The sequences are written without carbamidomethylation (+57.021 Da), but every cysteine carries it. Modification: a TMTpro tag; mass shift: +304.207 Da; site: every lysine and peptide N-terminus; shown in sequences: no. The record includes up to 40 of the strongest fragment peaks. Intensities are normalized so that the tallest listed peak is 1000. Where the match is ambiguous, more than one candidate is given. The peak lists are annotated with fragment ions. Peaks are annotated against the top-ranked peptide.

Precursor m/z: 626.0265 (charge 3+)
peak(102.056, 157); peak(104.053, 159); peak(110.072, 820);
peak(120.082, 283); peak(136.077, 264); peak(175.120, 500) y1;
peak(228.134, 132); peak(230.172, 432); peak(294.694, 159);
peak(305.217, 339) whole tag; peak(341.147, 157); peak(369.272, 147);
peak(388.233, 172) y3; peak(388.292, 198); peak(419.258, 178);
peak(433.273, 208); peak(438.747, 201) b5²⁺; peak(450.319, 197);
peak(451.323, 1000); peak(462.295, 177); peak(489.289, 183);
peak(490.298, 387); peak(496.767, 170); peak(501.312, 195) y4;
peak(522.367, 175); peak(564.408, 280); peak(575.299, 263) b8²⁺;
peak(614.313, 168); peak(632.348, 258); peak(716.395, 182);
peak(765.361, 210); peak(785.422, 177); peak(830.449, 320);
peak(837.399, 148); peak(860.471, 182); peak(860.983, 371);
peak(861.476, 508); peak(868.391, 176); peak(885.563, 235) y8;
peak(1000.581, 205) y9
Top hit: RQATDDASLLIVNR, strong, 90%
Mods: only the fixed ones | Backbone bonds with an ion: 6 of 13 | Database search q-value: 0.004 | Taxon: Mus musculus

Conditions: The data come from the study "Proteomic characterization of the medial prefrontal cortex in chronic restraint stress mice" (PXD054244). Biological source: Mus musculus. Sample conditions: material: medial prefrontal cortex. Protease for the digest: trypsin. The instrument used was Orbitrap Fusion Lumos.